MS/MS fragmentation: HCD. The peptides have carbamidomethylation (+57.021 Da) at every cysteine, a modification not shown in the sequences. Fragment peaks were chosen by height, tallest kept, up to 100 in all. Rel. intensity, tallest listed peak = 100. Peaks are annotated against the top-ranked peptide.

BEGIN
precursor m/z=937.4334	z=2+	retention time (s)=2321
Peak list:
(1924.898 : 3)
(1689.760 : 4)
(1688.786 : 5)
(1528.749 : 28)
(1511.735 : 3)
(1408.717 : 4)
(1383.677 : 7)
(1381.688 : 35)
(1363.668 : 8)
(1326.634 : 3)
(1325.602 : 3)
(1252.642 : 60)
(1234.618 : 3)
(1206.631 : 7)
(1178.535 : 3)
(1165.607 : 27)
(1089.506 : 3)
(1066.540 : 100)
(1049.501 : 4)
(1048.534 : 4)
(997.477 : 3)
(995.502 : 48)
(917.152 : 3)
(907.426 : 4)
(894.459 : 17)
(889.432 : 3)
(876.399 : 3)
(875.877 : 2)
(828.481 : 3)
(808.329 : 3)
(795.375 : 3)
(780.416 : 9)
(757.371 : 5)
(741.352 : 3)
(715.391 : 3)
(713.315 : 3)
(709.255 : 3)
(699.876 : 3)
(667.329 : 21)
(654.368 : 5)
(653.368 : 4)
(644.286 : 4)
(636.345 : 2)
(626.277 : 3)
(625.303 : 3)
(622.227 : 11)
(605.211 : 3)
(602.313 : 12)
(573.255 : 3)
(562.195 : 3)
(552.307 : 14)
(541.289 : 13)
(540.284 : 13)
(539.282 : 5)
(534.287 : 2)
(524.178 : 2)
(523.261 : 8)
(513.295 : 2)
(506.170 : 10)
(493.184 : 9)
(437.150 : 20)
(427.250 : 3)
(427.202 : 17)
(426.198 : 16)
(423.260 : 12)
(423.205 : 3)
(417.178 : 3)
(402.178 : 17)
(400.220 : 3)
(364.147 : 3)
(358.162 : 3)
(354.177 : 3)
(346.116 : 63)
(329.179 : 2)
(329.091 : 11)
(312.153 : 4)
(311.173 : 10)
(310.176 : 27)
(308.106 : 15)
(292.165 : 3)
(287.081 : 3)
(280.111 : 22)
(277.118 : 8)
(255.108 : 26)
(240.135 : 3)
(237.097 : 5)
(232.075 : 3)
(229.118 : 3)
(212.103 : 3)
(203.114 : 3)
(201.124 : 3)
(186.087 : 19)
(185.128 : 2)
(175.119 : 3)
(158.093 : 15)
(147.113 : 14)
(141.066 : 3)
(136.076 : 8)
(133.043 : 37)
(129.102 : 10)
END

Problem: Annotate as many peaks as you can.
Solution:
m/z 147.113: y1 +K
m/z 310.176: y2 +Y
m/z 423.260: y3 +I
m/z 552.307: y4 +E
m/z 667.329: y5 +D
m/z 780.416: y6 +I
m/z 894.459: y7 +N
m/z 995.502: y8 +T
m/z 1066.540: y9 +A
m/z 1165.607: y10 +V
m/z 1252.642: y11 +S
m/z 1381.688: y12 +E
m/z 1528.749: y13 +F
m/z 1688.786: y14 +C
m/z 186.087: b2 +NA
m/z 346.116: b3 +C
m/z 493.184: b4 +F
m/z 622.227: b5 +E
m/z 709.255: b6 +S
m/z 808.329: b7 +V
m/z 129.102: y1-H2O
m/z 292.165: y2-H2O
m/z 534.287: y4-H2O
m/z 1048.534: y9-H2O
m/z 1234.618: y11-H2O
m/z 1363.668: y12-H2O
m/z 1511.735: y13-NH3
m/z 329.091: b3-NH3
m/z 158.093: a2
m/z 201.124: ID-CO internal
m/z 229.118: ID internal
m/z 232.075: AC internal
m/z 277.118: FE internal
m/z 280.111: CF-CO internal
m/z 308.106: CF internal
m/z 311.173: TNI-H2O internal
m/z 329.179: TNI internal
m/z 358.162: IDE internal
m/z 364.147: FES internal
m/z 400.220: ATNI internal
m/z 437.150: CFE internal
m/z 524.178: CFES internal
m/z 133.043: imm. C(cam)
m/z 136.076: imm. Y

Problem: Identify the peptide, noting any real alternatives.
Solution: NACFESVATNIDEIYK - 99%

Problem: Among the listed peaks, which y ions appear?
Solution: y1, y2, y3, y4, y5, y6, y7, y8, y9, y10, y11, y12, y13 and y14.

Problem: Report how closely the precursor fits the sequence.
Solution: The theoretical value, m/z 937.4355, yields a relative error of -2.2 ppm.

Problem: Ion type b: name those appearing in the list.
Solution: b2, b3, b4, b5, b6 and b7.